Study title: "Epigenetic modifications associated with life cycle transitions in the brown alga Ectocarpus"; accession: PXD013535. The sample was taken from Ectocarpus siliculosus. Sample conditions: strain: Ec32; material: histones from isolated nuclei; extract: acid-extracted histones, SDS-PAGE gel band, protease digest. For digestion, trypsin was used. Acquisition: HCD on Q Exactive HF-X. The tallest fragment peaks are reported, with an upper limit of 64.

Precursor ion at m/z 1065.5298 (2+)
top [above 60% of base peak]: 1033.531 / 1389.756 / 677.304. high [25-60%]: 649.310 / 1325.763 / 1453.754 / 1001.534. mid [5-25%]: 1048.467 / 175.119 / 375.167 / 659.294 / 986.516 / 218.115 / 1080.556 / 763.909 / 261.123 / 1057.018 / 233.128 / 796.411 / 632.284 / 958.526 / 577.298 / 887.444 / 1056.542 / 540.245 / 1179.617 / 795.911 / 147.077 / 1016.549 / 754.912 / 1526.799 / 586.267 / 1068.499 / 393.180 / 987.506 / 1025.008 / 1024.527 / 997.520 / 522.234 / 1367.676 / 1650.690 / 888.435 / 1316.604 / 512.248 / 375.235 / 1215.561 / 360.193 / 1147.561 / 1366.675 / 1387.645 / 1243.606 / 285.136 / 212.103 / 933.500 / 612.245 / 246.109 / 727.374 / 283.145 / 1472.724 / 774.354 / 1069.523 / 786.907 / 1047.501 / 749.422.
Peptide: SASFFHPIVM[+15.9949]GTM[+15.9949]FAVSLR [99%]
Elemental formula: C97H148N24O26S2
Precursor error: +0.6 ppm
Share of listed intensity explained: 61%
Bond coverage: 10 of 18
Source protein: Uncharacterized protein (Esi_0211_0025, D7FR78)
Taxon: Ectocarpus siliculosus
Order not shown by the fragments: S1-S3, G11-V16, S17-L18
Peaks accounted for: y1 (175.119), y3 (375.235), y9 (997.520), y11 (1243.606), y13 (1453.754), y13^2 (727.374), y14^2 (795.911), b3 (246.109), b4 (393.180), b5 (540.245), b6 (677.304), b7 (774.354), b8 (887.444), b9 (986.516), y10-CH4SO (1080.556), y11-CH4SO (1179.617), y13-CH4SO (1389.756), y14-CH4SO^2 (763.909), y14-H2O^2 (786.907), b4-H2O (375.167), b5-H2O (522.234), b6-H2O (659.294), a3 (218.115), a5 (512.248), a6 (649.310), precursor-CH4SO^2 (1033.531), precursor-NH3^2 (1057.018), internal-IVM[+15.9949] (360.193), y14^2 M+1 (796.411)